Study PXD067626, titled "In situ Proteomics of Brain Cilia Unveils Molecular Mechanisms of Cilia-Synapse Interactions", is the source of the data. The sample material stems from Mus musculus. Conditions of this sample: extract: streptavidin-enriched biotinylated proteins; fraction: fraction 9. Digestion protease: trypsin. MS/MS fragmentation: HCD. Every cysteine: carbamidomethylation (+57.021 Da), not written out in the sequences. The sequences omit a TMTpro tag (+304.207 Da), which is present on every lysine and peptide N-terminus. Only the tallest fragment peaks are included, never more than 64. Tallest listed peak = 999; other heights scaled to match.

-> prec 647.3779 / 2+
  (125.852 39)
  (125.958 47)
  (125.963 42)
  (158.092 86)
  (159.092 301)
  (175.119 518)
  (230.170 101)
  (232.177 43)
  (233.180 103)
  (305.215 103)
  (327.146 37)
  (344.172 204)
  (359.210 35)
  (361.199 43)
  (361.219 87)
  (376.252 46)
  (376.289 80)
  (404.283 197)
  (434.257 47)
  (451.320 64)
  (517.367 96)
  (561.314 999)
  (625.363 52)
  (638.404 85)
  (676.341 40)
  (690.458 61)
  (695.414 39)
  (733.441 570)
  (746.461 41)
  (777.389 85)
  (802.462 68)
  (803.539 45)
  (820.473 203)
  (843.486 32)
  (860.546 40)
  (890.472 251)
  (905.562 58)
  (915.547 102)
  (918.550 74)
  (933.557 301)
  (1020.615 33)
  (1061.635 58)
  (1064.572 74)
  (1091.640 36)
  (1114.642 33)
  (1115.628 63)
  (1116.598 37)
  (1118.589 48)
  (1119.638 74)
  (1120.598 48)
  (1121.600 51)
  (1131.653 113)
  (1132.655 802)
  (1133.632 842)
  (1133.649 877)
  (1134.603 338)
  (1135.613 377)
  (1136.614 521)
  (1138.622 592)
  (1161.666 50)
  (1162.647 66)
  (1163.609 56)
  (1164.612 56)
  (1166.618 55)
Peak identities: {"175.119": "y1 +R", "361.199": "y2 +W", "561.314": "y4 +SL", "777.389": "y6 +ES", "890.472": "y7 +L", "404.283": "b1 +V", "517.367": "b2 +L", "733.441": "b4 +ES", "820.473": "b5 +S", "933.557": "b6 +L", "1119.638": "b7 +W", "158.092": "y1-NH3", "344.172": "y2-NH3", "802.462": "b5-H2O", "915.547": "b6-H2O", "376.289": "a1", "905.562": "a6", "1091.640": "a7", "159.092": "imm. W", "305.215": "tag ion"}
Leading candidate: VLESSLWR 98%
Modified residues: only the fixed ones
Elemental formula: C53[13C]7H97N13[15N]2O16
Calculated mass: 1292.7413 Da
Precursor error: -0.1 ppm
Backbone bonds with an ion: 6 of 7
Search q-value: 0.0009
Species: Mus musculus
Neutral mass: 1292.741 Da
Stretches of unproven order: E3-S4